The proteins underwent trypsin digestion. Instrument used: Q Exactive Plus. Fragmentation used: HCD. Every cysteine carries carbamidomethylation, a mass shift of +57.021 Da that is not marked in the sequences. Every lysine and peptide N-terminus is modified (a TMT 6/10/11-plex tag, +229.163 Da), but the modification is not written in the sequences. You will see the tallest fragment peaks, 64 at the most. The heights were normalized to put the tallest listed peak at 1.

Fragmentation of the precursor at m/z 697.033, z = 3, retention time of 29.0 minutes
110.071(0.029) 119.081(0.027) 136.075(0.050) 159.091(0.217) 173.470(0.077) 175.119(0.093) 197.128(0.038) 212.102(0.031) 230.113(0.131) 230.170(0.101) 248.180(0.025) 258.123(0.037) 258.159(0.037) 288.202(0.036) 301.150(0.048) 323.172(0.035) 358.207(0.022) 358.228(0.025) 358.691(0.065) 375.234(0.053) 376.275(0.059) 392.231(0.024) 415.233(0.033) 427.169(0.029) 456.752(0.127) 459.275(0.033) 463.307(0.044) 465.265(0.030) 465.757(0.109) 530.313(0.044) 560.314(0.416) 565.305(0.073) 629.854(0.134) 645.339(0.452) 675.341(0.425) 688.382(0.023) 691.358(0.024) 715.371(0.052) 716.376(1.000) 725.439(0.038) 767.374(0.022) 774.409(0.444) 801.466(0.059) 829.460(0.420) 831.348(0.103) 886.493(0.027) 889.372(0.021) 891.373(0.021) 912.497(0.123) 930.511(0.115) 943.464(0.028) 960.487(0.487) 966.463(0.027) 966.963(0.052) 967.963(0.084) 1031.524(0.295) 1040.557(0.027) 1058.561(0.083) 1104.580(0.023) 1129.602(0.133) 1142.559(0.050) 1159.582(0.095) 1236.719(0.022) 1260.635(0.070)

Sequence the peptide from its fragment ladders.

Since the precursor at m/z 697.033 has charge 3+, its neutral mass is 2088.077 Da.

In the y series, reading runs from the C-terminus and begins at water plus a proton (19.018):
y1 175.119: +156.101 = R
y2 288.202: +113.083 = L/I
y3 375.234: +87.032 = S
y5 560.314: +185.080 = a gap that could be A + N, or G + Q
y6 675.341: +115.027 = D
y7 774.409: +99.068 = V
y8 960.487: +186.078 = W
y9 1031.524: +71.037 = A
y10 1159.582: +128.058 = Q
y11 1260.635: +101.053 = T
Final y -> MH+: 828.45 = a gap, not read here

b series | from N-terminus | start H+ (1.007):
b1 358.228: +357.221 = Q with the terminal +229.16
b2 459.275: +101.047 = T
b3 530.313: +71.038 = A
b4 645.339: +115.026 = D
b5 716.376: +71.037 = A
b6 829.460: +113.084 = L/I
b7 930.511: +101.051 = T
b8 1058.561: +128.050 = Q
b9 1129.602: +71.041 = A

Together the steps give QTADALTQAWVD{185.080}SLR, with each open stretch written as its mass. Any L could be I.

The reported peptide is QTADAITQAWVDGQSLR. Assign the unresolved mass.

- GQ: calculated 185.080, observed 185.080
Total: 2088.080 Da calculated, 2088.077 Da from the precursor.

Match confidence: 99%
Fragment assignments: y1 +R 175.119, y2 +L 288.202, y3 +S 375.234, y5 +GQ 560.314, y6 +D 675.341, y7 +V 774.409, y8 +W 960.487, y9 +A 1031.524, y10 +Q 1159.582, y11 +T 1260.635, b1 +Q 358.228, b2 +T 459.275, b3 +A 530.313, b4 +D 645.339, b5 +A 716.376, b6 +I 829.460, b7 +T 930.511, b8 +Q 1058.561, b9 +A 1129.602, y3-17 358.207, y8-17 943.464, y10-17 1142.559, b7-18 912.497, b8-18 1040.557, a5 688.382, a6 801.466, precursor-17(3+) 691.358, int. TQ-18 212.102, int. TQ 230.113, int. AW 258.123, int. TQA 301.150, immonium W 159.091, tag ion 230.170